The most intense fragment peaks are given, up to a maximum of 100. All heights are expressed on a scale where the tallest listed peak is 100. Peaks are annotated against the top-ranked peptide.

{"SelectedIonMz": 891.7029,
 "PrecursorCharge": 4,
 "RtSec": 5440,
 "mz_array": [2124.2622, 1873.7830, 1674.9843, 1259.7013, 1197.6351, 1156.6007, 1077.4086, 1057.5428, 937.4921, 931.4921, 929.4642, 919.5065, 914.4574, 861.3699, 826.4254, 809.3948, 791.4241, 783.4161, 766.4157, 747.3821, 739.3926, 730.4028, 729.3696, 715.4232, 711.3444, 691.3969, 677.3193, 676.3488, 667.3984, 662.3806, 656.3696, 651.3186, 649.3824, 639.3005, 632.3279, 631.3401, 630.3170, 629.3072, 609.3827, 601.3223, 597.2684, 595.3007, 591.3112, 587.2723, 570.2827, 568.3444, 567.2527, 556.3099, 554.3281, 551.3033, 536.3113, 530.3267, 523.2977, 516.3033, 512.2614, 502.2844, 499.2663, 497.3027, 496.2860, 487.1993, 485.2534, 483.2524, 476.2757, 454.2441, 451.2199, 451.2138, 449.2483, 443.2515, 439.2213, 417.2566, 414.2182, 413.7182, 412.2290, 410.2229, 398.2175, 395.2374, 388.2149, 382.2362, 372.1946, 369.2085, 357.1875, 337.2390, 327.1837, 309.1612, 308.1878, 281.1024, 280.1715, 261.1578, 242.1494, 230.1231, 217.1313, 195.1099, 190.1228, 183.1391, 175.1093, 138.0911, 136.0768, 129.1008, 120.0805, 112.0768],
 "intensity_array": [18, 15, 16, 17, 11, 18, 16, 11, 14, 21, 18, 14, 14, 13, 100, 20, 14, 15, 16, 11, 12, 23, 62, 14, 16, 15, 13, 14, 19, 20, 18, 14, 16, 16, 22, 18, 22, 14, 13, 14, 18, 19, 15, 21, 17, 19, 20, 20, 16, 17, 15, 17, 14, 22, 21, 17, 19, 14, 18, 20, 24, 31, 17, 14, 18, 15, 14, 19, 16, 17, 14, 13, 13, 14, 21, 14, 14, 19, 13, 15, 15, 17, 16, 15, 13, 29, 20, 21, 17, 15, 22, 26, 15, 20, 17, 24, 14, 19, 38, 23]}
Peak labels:
632.33  y5
413.72  y7++
729.37  b7
826.43  b8
129.10  y1-H2O
711.34  b7-H2O
809.39  b8-NH3
120.08  F immonium
414.22  y7++ isotope
First choice: IMAGLDQPSNGEAFLDPGATVGILLQEPPLNEEK
Estimated probability: 60%

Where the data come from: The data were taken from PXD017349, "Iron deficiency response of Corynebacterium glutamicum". Origin (species): Corynebacterium glutamicum ATCC 13032. Recorded for this sample: strain: ATCC 13032; genotype: wild type; material: cells; medium: glucose minimal medium; time: late exponential phase; treatment: regular iron; dose: 36 µM iron. Cleaved with trypsin. The spectra were recorded on TripleTOF 6600.